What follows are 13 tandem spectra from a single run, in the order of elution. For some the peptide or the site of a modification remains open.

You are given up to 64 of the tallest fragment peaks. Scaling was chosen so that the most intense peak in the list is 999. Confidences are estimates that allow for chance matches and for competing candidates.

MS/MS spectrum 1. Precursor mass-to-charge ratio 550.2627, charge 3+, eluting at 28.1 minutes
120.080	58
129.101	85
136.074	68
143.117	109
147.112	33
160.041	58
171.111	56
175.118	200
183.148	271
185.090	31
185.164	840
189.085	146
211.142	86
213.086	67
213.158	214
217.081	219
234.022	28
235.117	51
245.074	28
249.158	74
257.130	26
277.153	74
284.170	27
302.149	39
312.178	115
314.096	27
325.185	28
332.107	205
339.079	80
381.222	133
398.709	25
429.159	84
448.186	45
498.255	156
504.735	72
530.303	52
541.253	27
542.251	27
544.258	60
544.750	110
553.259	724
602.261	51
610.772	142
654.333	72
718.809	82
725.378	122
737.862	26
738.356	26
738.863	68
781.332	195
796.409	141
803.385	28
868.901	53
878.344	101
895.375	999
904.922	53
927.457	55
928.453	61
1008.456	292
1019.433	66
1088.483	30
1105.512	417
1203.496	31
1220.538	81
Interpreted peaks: y1 +R (175.118) | y2 +H (312.178) | y3 +W (498.255) | y6 +D(-h2o)GE (781.332) | y7 +N (895.375) | y8 +I (1008.456) | y8^2+ (504.735) | y9 +P (1105.512) | y9^2+ (553.259) | y10 +D (1220.538) | y10^2+ (610.772) | y12^2+ +SE (718.809) | b2 +LV (213.158) | b5 +SED (544.258) | y7-NH3 (878.344) | y9-NH3 (1088.483) | y9-NH3^2+ (544.750) | y10-NH3^2+ (602.261) | a2 (185.164) | internal PI-CO (183.148) | internal DP-CO (185.090) | internal SE-CO (189.085) | internal PI (211.142) | internal DP (213.086) | internal SE (217.081) | internal ED (245.074) | internal SED-H2O (314.096) | internal PIN (325.185) | internal SED (332.107) | internal SEDP (429.159)
Best hit: LVSEDPIND(-h2o)GEWHR, 75%; else LVSEDPINDGE(-h2o)WHR, 15%
These differ only in where the modification sits.
From protein: Basement membrane-specific heparan sulfate proteoglycan core protein (HSPG2, P98160)

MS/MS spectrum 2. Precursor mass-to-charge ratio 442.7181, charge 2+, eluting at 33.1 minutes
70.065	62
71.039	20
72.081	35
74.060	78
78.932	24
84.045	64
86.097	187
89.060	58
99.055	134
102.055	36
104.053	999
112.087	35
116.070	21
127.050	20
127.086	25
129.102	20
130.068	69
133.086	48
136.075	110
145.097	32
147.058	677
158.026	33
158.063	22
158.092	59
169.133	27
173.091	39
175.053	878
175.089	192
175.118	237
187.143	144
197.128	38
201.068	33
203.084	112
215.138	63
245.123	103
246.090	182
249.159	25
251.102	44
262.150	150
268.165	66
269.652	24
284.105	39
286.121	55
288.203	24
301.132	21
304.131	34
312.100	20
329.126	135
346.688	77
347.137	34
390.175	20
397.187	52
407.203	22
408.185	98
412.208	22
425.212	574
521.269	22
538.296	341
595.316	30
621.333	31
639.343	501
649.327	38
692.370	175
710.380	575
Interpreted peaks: y1 +R (175.118) | y2 +S (262.150) | y3 +Y (425.212) | y4 +L (538.296) | y4^2+ (269.652) | y5 +T (639.343) | y6 +A (710.380) | b1 +(carb)-M (175.053) | b2 +A (246.090) | b3 +T (347.137) | y1-NH3 (158.092) | y2-NH3 (245.123) | y3-H2O (407.203) | y3-NH3 (408.185) | y4-NH3 (521.269) | y5-H2O (621.333) | y6-H2O (692.370) | y6-H2O^2+ (346.688) | b3-H2O (329.126) | a1 (147.058) | internal AT-CO (145.097) | internal AT (173.091) | internal TL-CO (187.143) | internal TL-H2O (197.128) | internal TL (215.138) | internal YS (251.102) | imm(T) (74.060) | imm(L/I) (86.097) | imm(M) (104.053) | imm(R-NH3) (112.087) | imm(Y) (136.075)
Best hit: (carb)-MATLYSR, 90%
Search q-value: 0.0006
From protein: Prostaglandin-H2 D-isomerase (PTGDS, P41222)
Stretches of unproven order: none

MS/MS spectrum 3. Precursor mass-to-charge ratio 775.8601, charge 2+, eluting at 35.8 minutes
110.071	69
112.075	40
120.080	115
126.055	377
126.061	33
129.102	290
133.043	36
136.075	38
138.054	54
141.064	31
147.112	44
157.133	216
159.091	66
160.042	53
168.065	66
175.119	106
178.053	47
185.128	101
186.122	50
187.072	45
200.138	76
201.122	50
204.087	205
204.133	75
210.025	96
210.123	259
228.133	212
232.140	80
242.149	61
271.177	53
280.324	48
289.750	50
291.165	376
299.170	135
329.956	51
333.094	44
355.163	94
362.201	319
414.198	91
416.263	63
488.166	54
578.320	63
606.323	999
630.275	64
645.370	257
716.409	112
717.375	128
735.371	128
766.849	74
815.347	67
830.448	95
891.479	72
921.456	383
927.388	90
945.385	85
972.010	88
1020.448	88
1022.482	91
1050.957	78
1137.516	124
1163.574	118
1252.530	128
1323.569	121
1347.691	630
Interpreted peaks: y1 +K (147.112) | y2 +G (204.133) | y3 +S (291.165) | y4 +A (362.201) | y6 +PF (606.323) | y7 +E (735.371) | y9 +TW (1022.482) | y10 +D (1137.516) | y11 +D (1252.530) | y12 +A (1323.569) | b2 +(fo)-KA (228.133) | b3 +A (299.170) | b4 +D (414.198) | b6 +DT (630.275) | b8 +WE (945.385) | y2-H2O (186.122) | b2-H2O (210.123) | b8-H2O (927.388) | a1 (129.102) | a2 (200.138) | a3 (271.177) | parent-H2O^2+ (766.849) | internal AD (187.072) | imm(F) (120.080) | imm(W) (159.091)
Best hit: (fo)-KAADDTWEPFASGK, 50%; else K(fo)AADDTWEPFASGK, 35%
These differ only in where the modification sits.
From protein: Transthyretin (TTR, P02766)

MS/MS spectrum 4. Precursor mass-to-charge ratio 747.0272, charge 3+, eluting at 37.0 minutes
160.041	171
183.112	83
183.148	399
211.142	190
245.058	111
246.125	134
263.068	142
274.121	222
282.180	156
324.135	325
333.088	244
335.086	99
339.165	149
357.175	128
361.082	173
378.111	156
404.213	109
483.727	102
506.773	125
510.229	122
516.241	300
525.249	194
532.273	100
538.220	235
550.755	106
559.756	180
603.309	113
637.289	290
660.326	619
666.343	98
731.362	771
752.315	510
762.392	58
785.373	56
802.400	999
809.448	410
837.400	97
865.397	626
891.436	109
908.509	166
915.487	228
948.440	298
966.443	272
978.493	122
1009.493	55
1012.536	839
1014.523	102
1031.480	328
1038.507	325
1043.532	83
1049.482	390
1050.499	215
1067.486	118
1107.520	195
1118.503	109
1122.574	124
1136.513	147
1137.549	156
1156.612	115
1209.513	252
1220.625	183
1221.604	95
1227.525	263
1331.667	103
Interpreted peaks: y3 +QEK (404.213) | y4 +Q (532.273) | y5 +A (603.309) | y6 +G (660.326) | y7 +A (731.362) | y8 +A (802.400) | y9 +L (915.487) | y10 +P (1012.536) | y10^2+ (506.773) | b5 (538.220) | b6 +V (637.289) | b7 +D (752.315) | b8 +L (865.397) | b9 +T (966.443) | b9^2+ (483.727) | b10 +T (1067.486) | b11 +C(cam) (1227.525) | y7-H2O^2+ (357.175) | y8-NH3 (785.373) | b9-H2O (948.440) | b10-H2O (1049.482) | b10-H2O^2+ (525.249) | b11-H2O (1209.513) | a5 (510.229) | a8 (837.400) | internal PL-CO (183.148) | internal PL (211.142) | internal PLA (282.180)
Best hit: (fo)-VTGDHVDLTTC(cam)PLAAGAQQEK, 25%; else VT(fo)GDHVDLTTC(cam)PLAAGAQQEK, 15%
These differ only in where the modification sits.

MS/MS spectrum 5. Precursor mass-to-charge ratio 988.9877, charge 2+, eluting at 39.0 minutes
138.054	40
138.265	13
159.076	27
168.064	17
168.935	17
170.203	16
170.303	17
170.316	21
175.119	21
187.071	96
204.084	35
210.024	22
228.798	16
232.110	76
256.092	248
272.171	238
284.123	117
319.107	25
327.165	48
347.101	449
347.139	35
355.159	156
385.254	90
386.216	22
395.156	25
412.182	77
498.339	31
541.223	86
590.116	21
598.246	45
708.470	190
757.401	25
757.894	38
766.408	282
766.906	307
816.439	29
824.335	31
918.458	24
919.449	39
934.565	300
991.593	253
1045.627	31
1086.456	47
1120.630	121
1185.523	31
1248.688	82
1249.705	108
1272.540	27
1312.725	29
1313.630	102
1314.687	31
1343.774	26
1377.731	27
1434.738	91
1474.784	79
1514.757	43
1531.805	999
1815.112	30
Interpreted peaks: y1 +R (175.119) | y2 +P (272.171) | y3 +I (385.254) | y4 +L (498.339) | y6 +PI (708.470) | y8 +PE (934.565) | y9 +E(cam) (1120.630) | y10 +Q (1248.688) | y11 +E (1377.731) | y13 +PG (1531.805) | y13^2+ (766.408) | b2 +GE (187.071) | b3 +C(cam) (347.101) | y13-H2O^2+ (757.401) | y13-NH3^2+ (757.894) | a2 (159.076) | a3 (319.107) | internal E(cam)P (284.123) | internal QE(cam)P (412.182) | internal EQE(cam)P (541.223) | internal PGEQE(cam) (598.246) | y13^2+ isotope (766.906)
Best hit: GEC(cam)VPGEQE(cam)PEPILIPR, 40%; else GEC(cam)VPGEQEPE(cam)PILIPR, 30%
These differ only in where the modification sits.

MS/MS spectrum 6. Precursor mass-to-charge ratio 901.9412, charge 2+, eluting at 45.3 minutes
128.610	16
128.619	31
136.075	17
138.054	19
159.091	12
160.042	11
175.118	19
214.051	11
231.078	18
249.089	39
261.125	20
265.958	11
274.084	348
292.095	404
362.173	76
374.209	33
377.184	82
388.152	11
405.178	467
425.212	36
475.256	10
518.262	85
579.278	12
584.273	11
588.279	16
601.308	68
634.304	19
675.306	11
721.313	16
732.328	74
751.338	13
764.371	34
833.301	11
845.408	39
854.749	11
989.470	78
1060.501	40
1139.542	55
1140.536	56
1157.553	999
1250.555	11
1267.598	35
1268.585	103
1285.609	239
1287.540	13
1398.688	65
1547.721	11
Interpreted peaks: y1 +R (175.118) | y3 +SY (425.212) | y4 +Y (588.279) | y5 +S (675.306) | y6 +G (732.328) | y7 +L (845.408) | y9 +GS (989.470) | y10 +A (1060.501) | y11 +P (1157.553) | y11^2+ (579.278) | y12 +Q (1285.609) | y13 +L (1398.688) | b2 +(carb)-TM(ox) (292.095) | b3 +L (405.178) | b4 +L (518.262) | y11-H2O (1139.542) | y12-H2O (1267.598) | y12-NH3 (1268.585) | y12-H2O^2+ (634.304) | b2-H2O (274.084) | a3 (377.184) | internal M(ox)L (261.125) | internal M(ox)LL (374.209) | imm(Y) (136.075) | y11-H2O isotope (1140.536)
Best hit: (carb)-TM(ox)LLQPAGSLGSYSYR, 90%
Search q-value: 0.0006
From protein: Prostaglandin-H2 D-isomerase (PTGDS, P41222)
Stretches of unproven order: T1-M2, G8-S9, S14-Y15

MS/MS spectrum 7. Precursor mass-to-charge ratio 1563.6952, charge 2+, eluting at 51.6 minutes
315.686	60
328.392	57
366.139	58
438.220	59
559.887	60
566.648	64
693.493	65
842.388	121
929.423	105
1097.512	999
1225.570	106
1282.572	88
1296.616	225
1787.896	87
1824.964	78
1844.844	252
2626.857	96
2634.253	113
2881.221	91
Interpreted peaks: y8 (842.388) | y9 +S (929.423) | y11 +PA (1097.512) | y12 +Q (1225.570) | y13 +A (1296.616) | y17 (1844.844)
Best hit: GFTWTTGDQDTAFTNWAQPASGGPC(cam)PAQR as its M+1 isotope, 60%

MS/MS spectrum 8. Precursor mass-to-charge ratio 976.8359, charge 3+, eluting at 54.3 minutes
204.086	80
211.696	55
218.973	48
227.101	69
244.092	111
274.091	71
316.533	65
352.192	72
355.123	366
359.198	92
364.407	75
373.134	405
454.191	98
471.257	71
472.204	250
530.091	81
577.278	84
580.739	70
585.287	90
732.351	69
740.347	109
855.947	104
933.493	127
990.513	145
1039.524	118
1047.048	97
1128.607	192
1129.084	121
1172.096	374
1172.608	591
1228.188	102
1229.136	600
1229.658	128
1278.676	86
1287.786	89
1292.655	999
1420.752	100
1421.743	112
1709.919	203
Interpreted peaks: y3 +PSR (359.198) | y5 +SM (577.278) | y6 +Y (740.347) | y9 +SLV (1039.524) | y12 +PGV (1292.655) | y13 +K (1420.752) | y16 +TTS (1709.919) | y18^2+ +GV (933.493) | y19^2+ +N (990.513) | y20^2+ +I (1047.048) | y21^2+ +Y (1128.607) | y22^2+ +S (1172.096) | b3 +EDQ (373.134) | b4 +V (472.204) | b5 +L (585.287) | b3-H2O (355.123) | b4-H2O (454.191) | internal DQ (244.092) | y22^2+ isotope (1172.608)
Best hit: EDQVLSYINGVTTSKPGVSLVYSMPSR as its M+1 isotope, 65%; else EDQVLSYIN(deam)GVTTSKPGVSLVYSMPSR, 35%
The extra dalton could be deamidation or an isotope peak.
From protein: Endothelial cell-selective adhesion molecule (ESAM, Q96AP7)

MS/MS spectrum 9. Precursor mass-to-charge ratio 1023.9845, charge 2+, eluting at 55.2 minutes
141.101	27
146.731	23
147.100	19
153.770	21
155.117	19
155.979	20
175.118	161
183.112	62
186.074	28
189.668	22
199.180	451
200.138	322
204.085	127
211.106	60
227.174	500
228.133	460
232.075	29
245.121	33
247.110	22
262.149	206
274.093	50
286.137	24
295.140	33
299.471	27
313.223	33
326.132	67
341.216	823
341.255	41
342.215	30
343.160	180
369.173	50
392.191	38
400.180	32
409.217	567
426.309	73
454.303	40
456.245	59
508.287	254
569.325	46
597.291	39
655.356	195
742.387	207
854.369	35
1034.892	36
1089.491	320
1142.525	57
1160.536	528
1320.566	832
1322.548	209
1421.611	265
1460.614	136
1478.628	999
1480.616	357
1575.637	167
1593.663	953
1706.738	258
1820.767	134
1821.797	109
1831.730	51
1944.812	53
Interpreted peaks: y1 +R (175.118) | y2 +S (262.149) | y3 +F (409.217) | y4 +V (508.287) | y5 +F (655.356) | y6 +S (742.387) | y9 +D(-h2o)SY (1089.491) | y10 +A (1160.536) | y11 +C(cam) (1320.566) | y12 +T (1421.611) | y13 +G (1478.628) | y14 +D (1593.663) | y15 +L (1706.738) | y16 +N (1820.767) | b2 +LL (227.174) | b3 +N (341.216) | b4 +L (454.303) | b5 +D (569.325) | b11 (1142.525) | y2-NH3 (245.121) | y3-NH3 (392.191) | y13-H2O (1460.614) | y14-H2O (1575.637) | a2 (199.180) | a3 (313.223) | internal LN-CO (200.138) | internal LN (228.133) | internal C(cam)A (232.075) | internal LDG (286.137) | internal NLD (343.160) | internal NLDG (400.180) | internal LNLD (456.245)
Best hit: LLNLDGTC(cam)AD(-h2o)SYSFVFSR, 80%; else LLNLDGTC(cam)ADS(-h2o)YSFVFSR, 5%
These differ only in where the modification sits.
From protein: Retinol-binding protein 4 (RBP4, P02753)

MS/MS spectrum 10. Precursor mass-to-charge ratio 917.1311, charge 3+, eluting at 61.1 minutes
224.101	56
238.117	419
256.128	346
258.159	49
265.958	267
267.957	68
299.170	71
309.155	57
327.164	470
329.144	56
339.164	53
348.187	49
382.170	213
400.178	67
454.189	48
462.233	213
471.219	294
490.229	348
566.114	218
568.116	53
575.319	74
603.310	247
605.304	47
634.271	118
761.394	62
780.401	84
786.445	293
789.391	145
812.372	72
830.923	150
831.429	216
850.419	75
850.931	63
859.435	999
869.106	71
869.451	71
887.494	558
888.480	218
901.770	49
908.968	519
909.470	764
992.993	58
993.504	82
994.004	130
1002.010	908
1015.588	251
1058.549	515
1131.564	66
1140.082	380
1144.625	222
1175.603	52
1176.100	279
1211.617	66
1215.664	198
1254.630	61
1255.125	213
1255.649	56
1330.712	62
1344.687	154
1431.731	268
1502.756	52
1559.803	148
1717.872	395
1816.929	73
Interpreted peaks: y7 (786.445) | y8 +T (887.494) | y9 +K (1015.588) | y10 +E (1144.625) | y11 +A (1215.664) | y12 +E (1344.687) | y13 +S (1431.731) | y14 +A (1502.756) | y15 +G (1559.803) | y15^2+ (780.401) | y16^2+ +T (830.923) | y17 +G (1717.872) | y17^2+ (859.435) | y18 +V (1816.929) | y18^2+ (908.968) | y19^2+ +W (1002.010) | y20^2+ +L (1058.549) | y21^2+ +Y (1140.082) | y22^2+ +A (1175.603) | y24^2+ +SA (1254.630) | y25^3+ +P (869.106) | b3 +(carb)-TPS (329.144) | b4 +A (400.178) | b5 +A (471.219) | b6 +Y (634.271) | y17-H2O^2+ (850.419) | y17-NH3^2+ (850.931) | y19-H2O^2+ (992.993) | y19-NH3^2+ (993.504) | y21-NH3^2+ (1131.564) | b2-H2O (224.101) | b4-H2O (382.170) | internal PSA-H2O (238.117) | internal PSA (256.128) | internal PSAA (327.164) | internal PSAAY (490.229) | internal PSAAYL (603.310) | y16^2+ isotope (831.429) | y18^2+ isotope (909.470) | y19-NH3^2+ isotope (994.004)
Best hit: (carb)-TPSAAYLWVGTGASEAEKTGAQELLR, 70%

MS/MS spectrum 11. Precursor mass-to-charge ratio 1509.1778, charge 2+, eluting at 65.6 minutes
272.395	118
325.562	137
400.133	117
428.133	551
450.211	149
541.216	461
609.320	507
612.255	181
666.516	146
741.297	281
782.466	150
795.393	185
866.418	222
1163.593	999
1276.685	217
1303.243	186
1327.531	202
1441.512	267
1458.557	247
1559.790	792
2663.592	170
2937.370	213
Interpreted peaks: y5 (609.320) | y7 +AD (795.393) | y8 +A (866.418) | y11 +PSL (1163.593) | y12 +L (1276.685) | y15 +PAD (1559.790) | b3 +(carb)-SHC(cam) (428.133) | b4 +I (541.216) | b5 +A (612.255) | b6 +E (741.297) | b11 (1327.531) | b12 +M (1458.557) | b12-NH3 (1441.512) | a3 (400.133)
Best hit: (carb)-SHC(cam)IAEVENDEMPADLPSLAADFVESK, 40%

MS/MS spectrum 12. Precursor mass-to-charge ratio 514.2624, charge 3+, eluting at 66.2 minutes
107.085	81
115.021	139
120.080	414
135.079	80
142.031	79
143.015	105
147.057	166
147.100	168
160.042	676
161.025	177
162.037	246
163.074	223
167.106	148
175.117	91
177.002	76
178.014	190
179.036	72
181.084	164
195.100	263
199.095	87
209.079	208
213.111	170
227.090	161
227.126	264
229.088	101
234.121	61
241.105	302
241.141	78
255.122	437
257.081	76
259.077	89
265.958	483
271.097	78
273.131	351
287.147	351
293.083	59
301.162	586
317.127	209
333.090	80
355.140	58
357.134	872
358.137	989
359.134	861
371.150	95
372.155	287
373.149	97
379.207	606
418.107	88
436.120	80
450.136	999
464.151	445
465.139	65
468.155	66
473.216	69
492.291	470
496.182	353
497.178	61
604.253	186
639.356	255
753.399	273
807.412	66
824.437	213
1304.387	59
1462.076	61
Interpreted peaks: y1 +R (175.117) | y3 +GF (379.207) | y4 +L (492.291) | y5 +F (639.356) | y6 +N (753.399) | y7 +A (824.437) | b3 +(carb)-AAM (317.127) | b5 +VG (473.216) | b6 +M (604.253) | y7-NH3 (807.412) | imm(F) (120.080)
Best hit: (carb)-AAMVGMLANFLGFR, 80%

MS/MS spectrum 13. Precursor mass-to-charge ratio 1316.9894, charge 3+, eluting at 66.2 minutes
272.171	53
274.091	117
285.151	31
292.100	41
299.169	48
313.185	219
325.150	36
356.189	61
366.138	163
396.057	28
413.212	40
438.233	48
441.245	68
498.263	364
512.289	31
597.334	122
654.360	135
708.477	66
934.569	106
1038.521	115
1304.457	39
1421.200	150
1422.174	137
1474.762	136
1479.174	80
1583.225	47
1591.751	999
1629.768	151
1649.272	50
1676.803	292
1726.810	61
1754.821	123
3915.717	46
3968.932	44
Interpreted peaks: y2 +PR (272.171) | y6 (708.477) | y8 +PE (934.569) | y13 (1474.762) | y18^2+ (1038.521) | y25^2+ (1421.200) | y28^2+ +PED (1591.751) | y30^2+ +GI (1676.803) | b3 +(carb)-VVA (313.185) | b4 +Q (441.245) | b5 +G (498.263) | b6 +V (597.334) | b7 +G (654.360) | y28-NH3^2+ (1583.225) | internal VAQ (299.169) | internal VAQG (356.189)
Best hit: (carb)-VVAQGVGIPEDSIFTMADRGEC(cam)VPGEQEPEPILIPR, 40%

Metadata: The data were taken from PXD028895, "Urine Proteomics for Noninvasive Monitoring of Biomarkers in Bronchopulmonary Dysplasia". Sampled organism(s): Homo sapiens. Sample conditions: material: urine; time: within 72 hours of birth; extract: MStern Blotting tryptic digest. The peptides come from proteins digested with trypsin. Data were collected with HCD fragmentation on Q Exactive.